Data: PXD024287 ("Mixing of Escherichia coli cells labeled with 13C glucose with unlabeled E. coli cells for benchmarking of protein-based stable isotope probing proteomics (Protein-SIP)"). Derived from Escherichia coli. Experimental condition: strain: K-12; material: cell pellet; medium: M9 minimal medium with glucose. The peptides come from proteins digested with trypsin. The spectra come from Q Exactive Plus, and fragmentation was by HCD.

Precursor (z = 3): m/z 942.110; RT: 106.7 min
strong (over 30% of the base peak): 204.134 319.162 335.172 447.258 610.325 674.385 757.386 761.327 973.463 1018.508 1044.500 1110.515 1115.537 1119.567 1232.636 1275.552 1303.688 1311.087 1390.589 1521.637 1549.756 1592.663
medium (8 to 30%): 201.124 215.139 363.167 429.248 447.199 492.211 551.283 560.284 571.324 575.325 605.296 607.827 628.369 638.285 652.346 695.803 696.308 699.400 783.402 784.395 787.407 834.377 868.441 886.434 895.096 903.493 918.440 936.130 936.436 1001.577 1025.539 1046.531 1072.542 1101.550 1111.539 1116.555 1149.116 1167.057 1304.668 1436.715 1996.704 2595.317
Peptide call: AAGYELGKDITLAMDC(cam)AASEFYKDGK, 99%
Modifications: carbamidomethylation on C16 | Elemental formula: C123H190N30O42S2 | Backbone bonds with an ion: 18 of 25 | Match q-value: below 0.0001 | Protein match: Enolase (eno, P0A6Q1) | Location: 232-257 | Organism: Escherichia coli
Peak annotations: y2 204.134; int(IT) 215.139; y3 319.162; a4 335.172; b4 363.167; y4-H2O 429.248; y4 447.258; b5 492.211; b11-H2O^2 551.283; b11^2 560.284; b6 605.296; b12-H2O^2 607.827; y5 610.325; y11^2 638.285; b13^2 652.346; y12^2 695.803; y12^2+i 696.308; y6 757.386; y13^2 761.327; y7 886.434; precursor-NH3^3 936.436; y8 973.463; b10 1018.508; y9 1044.500; b11-H2O 1101.550; y20^2 1110.515; y10 1115.537; b11 1119.567; y21^2 1167.057; b12 1232.636; y11 1275.552; b13 1303.688; b24^2 1311.087; y12 1390.589; y13 1521.637; b15 1549.756; y14 1592.663